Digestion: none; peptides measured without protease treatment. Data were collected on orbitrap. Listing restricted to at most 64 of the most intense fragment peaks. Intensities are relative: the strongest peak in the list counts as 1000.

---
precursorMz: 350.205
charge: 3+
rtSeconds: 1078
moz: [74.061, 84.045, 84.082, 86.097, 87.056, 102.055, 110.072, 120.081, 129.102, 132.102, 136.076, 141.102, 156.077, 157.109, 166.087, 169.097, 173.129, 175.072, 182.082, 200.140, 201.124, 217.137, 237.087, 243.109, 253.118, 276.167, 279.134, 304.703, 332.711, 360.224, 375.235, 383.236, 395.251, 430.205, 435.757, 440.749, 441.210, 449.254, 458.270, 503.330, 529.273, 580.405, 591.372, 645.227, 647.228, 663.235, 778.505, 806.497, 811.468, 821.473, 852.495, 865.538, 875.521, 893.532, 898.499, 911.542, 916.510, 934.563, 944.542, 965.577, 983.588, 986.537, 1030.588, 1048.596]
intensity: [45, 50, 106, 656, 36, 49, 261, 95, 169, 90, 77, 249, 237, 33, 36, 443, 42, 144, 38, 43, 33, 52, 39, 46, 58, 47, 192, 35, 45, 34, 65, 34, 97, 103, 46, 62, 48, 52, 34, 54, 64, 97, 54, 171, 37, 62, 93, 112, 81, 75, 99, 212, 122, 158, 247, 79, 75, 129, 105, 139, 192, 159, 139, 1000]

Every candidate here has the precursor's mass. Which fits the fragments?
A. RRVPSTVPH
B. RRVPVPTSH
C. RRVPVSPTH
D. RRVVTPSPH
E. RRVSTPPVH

Option B. b and y ions with a match: 3 for A, 7 for B, 5 for C, 3 for D and 4 for E.

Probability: 99%
Peaks accounted for:
156.077 y1
243.109 y2
441.210 y4
157.109 b2++
304.703 b5++
806.497 b7
893.532 b8
395.251 b3-NH3
591.372 b5-NH3
875.521 b8-H2O
778.505 a7
865.538 a8
1048.596 p
74.061 imm. T
110.072 imm. H